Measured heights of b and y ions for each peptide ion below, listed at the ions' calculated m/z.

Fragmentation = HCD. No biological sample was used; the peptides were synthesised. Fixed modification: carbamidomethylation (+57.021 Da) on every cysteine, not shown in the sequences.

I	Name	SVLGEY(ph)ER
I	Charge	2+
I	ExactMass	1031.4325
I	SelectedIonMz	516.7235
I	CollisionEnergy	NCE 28
175.119:4 (y1)
187.108:38 (b2)
300.192:4 (b3)
304.162:1 (y2)
367.131:2 (y5(2+))
423.673:41 (y6(2+))
547.191:10 (y3)
676.234:12 (y4)
733.255:100 (y5)
846.339:83 (y6)
END

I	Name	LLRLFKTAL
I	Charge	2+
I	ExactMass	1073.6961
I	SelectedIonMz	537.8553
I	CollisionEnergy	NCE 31
132.102:21 (y1)
203.139:32 (y2)
227.175:4 (b2)
304.187:7 (y3)
383.277:11 (b3)
386.266:9 (b6(2+))
432.282:7 (y4)
436.789:43 (b7(2+))
472.308:45 (b8(2+))
481.313:26 (y8(2+))
496.361:9 (b4)
643.429:37 (b5)
771.524:100 (b6)
872.572:10 (b7)
943.609:5 (b8)
961.619:8 (y8)
END

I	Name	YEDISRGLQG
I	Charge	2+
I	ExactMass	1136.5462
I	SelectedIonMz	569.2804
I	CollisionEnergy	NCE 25
204.098:16 (y2)
293.113:49 (b2)
408.140:31 (b3)
467.735:4 (b8(2+))
487.749:2 (y9(2+))
521.224:5 (b4)
530.305:4 (y5)
531.764:24 (b9(2+))
617.337:43 (y6)
730.421:16 (y7)
764.357:6 (b6)
821.379:3 (b7)
845.448:100 (y8)
934.463:36 (b8)
974.490:19 (y9)
END

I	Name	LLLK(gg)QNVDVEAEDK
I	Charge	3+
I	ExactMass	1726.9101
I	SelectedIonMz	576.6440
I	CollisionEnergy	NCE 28
147.113:3 (y1)
227.175:40 (b2)
262.140:12 (y2)
340.259:4 (b3)
345.669:3 (y6(2+))
391.182:6 (y3)
412.753:4 (b6(2+))
452.717:1 (y8(2+))
462.219:19 (y4)
462.287:4 (b7(2+))
519.801:4 (b8(2+))
582.397:3 (b4)
591.262:29 (y5)
690.330:29 (y6)
694.836:30 (y11(2+))
710.456:5 (b5)
751.378:60 (y12(2+))
805.357:100 (y7)
807.920:13 (y13(2+))
824.499:13 (b6)
904.426:11 (y8)
923.567:2 (b7)
1018.469:13 (y9)
1038.594:4 (b8)
1146.527:16 (y10)
END

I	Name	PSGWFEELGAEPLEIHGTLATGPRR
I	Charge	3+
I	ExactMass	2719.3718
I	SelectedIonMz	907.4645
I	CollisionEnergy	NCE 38
175.119:100 (y1)
185.092:34 (b2)
242.114:70 (b3)
428.193:25 (b4)
533.299:11 (y10(2+))
575.261:11 (b5)
589.841:29 (y11(2+))
710.905:6 (y13(2+))
759.431:67 (y14(2+))
823.952:8 (y15(2+))
859.471:9 (y16(2+))
887.982:34 (y17(2+))
928.532:18 (y9)
944.524:24 (y18(2+))
1009.045:20 (y19(2+))
1065.591:17 (y10)
1073.566:12 (y20(2+))
1147.100:16 (y21(2+))
1178.675:10 (y11)
END

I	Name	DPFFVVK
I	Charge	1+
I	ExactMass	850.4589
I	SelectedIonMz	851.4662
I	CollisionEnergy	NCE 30
147.113:9 (y1)
213.087:10 (b2)
246.181:16 (y2)
345.250:31 (y3)
360.155:79 (b3)
492.318:30 (y4)
507.224:83 (b4)
606.292:82 (b5)
639.386:10 (y5)
705.361:19 (b6)
736.439:100 (y6)
END

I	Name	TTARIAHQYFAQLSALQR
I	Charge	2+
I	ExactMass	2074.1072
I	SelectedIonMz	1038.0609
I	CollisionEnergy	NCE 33
175.119:100 (y1)
203.103:11 (b2)
303.178:9 (y2)
416.262:7 (y3)
430.241:35 (b4)
487.299:11 (y4)
521.775:11 (b9(2+))
543.325:7 (b5)
574.331:15 (y5)
595.309:15 (b10(2+))
614.362:15 (b6)
630.828:13 (b11(2+))
687.415:11 (y6)
694.857:36 (b12(2+))
731.383:13 (y12(2+))
751.421:36 (b7)
794.915:9 (b14(2+))
815.473:13 (y7)
823.444:4 (y14(2+))
830.434:11 (b15(2+))
879.480:15 (b8)
886.510:18 (y8)
886.976:7 (b16(2+))
937.013:11 (y16(2+))
951.005:9 (b17(2+))
987.537:5 (y17(2+))
1033.579:25 (y9)
1042.543:13 (b9)
1189.611:13 (b10)
1196.642:36 (y10)
1260.648:7 (b11)
1324.701:31 (y11)
1388.707:5 (b12)
1461.760:27 (y12)
1501.791:7 (b13)
1532.797:16 (y13)
1645.881:16 (y14)
1659.860:5 (b15)
1772.944:5 (b16)
1873.019:5 (y16)
1901.003:11 (b17)
END

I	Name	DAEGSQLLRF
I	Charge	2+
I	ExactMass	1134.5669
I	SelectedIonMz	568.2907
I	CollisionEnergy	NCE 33
166.086:26 (y1)
187.071:100 (b2)
316.114:20 (b3)
322.187:56 (y2)
373.135:7 (b4)
382.227:1 (y6(2+))
435.271:44 (y3)
460.167:3 (b5)
510.777:1 (y9(2+))
548.355:38 (y4)
588.226:2 (b6)
676.414:24 (y5)
701.310:2 (b7)
763.446:24 (y6)
820.468:92 (y7)
949.510:31 (y8)
970.495:2 (b9)
END